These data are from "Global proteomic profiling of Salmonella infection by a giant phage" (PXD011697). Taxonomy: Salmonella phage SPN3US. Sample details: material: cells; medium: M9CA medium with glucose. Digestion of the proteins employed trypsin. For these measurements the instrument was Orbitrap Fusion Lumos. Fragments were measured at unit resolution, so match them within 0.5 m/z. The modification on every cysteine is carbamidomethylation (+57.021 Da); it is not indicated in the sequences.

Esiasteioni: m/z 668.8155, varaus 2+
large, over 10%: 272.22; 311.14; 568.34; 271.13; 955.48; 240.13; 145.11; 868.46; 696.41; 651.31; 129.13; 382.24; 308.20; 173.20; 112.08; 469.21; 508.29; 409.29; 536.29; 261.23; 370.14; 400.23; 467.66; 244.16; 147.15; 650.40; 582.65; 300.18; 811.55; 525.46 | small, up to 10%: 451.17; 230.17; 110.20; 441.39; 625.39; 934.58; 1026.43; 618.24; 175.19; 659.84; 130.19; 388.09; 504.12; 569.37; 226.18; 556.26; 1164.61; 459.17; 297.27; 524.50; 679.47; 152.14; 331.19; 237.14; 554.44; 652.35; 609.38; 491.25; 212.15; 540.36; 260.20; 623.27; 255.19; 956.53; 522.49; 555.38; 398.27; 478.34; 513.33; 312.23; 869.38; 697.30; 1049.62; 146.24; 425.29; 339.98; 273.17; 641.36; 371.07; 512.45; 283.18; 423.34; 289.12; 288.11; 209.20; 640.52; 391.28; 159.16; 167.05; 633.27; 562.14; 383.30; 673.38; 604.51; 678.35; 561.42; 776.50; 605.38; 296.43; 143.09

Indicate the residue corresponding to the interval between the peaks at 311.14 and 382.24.
Observed difference: 71.10. Matching residue: alanine (A). Residue mass: 71.04.

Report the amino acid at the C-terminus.
R (arginine).

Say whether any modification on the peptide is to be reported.
Yes. The peptide carries the following: cyclisation to pyroglutamate on the N-terminus.

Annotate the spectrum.
175.19: y1 +R | 272.22: y2 +P | 400.23: y3 +Q | 568.34: y5 +PA | 696.41: y6 +Q | 811.55: y7 +D | 868.46: y8 +G | 955.48: y9 +S | 1026.43: y10 +A | 112.08: b1 +[Gln->pyro-Glu]-Q | 240.13: b2 +Q | 311.14: b3 +A | 382.24: b4 +A | 469.21: b5 +S | 641.36: b7 +GD | 255.19: y2-NH3 | 678.35: y6-H2O | 679.47: y6-NH3 | 451.17: b5-H2O | 508.29: b6-H2O | 623.27: b7-H2O | 212.15: a2 | 283.18: a3 | 659.84: p-H2O++ | 569.37: y5 isotope | 697.30: y6 isotope | 869.38: y8 isotope | 956.53: y9 isotope

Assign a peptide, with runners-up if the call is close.
  [Gln->pyro-Glu]-QQAASGDQPAQPR [99%]

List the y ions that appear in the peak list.
y1, y2, y3, y5, y6, y7, y8, y9 and y10.

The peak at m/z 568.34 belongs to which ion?
m/z 568.34 corresponds to y5, i.e. the last 5 residues (PAQPR), charge 1+.